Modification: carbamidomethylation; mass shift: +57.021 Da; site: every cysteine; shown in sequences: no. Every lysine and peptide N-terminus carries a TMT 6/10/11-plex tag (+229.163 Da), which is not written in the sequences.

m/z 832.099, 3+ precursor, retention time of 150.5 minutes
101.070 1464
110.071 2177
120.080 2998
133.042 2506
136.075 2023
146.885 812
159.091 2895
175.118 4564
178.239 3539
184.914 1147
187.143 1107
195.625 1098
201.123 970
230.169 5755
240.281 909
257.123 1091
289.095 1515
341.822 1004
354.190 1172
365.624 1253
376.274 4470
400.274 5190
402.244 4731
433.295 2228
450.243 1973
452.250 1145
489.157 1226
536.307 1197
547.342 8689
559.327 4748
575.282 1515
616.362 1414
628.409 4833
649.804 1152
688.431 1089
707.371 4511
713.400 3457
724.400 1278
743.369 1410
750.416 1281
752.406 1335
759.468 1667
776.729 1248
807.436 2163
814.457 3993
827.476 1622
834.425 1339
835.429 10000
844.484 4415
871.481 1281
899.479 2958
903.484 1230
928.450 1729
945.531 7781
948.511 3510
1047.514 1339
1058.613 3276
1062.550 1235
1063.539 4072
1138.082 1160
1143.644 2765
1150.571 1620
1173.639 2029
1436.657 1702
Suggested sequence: GIFCQIDSGNDLTTDLIVQR
Confidence: very high, 99%
Modified residues: only the fixed ones | Formula: C104[13C]4H177N28[15N]O36S | Explained intensity: 54% | Cleavages seen: 14 of 19 | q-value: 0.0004 | From protein: ethanolamine-phosphate cytidylyltransferase (PCYT2, A0ABI7YHN7) | Taxon: Felis catus | Measured neutral mass: 2493.275 Da | Order not shown by the fragments: G1-I2, G9-N10, T14-D15, V18-Q19
Interpreted peaks: 175.118 is y1 +R, 402.244 is y3 +VQ, 628.409 is y5 +LI, 844.484 is y7 +TD, 945.531 is y8 +T, 1058.613 is y9 +L, 1173.639 is y10 +D, 400.274 is b2 +GI, 547.342 is b3 +F, 707.371 is b4 +C, 835.429 is b5 +Q, 948.511 is b6 +I, 1063.539 is b7 +D, 1150.571 is b8 +S, 1436.657 is b11 +GND, 807.436 is a5, 289.095 is CQ internal, 101.070 is Q immonium, 120.080 is F immonium, 133.042 is C(cam) immonium, 230.169 is intact tag

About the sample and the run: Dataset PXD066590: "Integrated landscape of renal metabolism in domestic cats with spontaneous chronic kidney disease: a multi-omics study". Derived from Felis catus. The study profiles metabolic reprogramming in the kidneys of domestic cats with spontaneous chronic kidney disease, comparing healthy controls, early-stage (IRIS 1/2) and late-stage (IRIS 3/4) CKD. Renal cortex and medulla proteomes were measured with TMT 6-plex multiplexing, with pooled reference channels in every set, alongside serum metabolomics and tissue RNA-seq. Proteolytic enzyme: trypsin. What were the spectra measured on? Orbitrap Fusion Lumos.